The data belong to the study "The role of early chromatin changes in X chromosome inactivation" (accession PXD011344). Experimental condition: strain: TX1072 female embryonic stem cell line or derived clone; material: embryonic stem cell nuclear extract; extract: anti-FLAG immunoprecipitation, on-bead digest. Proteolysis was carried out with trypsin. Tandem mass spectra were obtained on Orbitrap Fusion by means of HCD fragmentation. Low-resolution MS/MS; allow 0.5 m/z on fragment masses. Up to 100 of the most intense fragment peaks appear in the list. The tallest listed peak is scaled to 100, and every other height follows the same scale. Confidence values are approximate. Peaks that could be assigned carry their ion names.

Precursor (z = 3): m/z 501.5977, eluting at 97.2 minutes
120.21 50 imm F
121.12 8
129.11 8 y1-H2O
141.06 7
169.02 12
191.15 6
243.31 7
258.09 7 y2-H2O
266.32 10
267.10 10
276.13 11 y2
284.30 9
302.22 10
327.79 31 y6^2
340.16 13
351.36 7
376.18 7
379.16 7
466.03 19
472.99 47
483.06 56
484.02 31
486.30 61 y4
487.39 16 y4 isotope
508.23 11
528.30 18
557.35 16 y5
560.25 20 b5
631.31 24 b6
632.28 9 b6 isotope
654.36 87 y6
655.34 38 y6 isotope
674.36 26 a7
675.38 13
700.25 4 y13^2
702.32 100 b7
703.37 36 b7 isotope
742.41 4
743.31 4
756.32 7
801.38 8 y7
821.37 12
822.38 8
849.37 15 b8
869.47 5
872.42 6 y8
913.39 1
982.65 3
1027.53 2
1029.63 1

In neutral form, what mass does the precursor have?
First m/z − 1.00728, then × 3: 1501.771 Da.

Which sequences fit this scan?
{"CRVNSAAFPAPIEK": 0.99}

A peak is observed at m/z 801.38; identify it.
The annotation at m/z 801.38 is y7, which stands for the last 7 residues (FPAPIEK), charge 1+.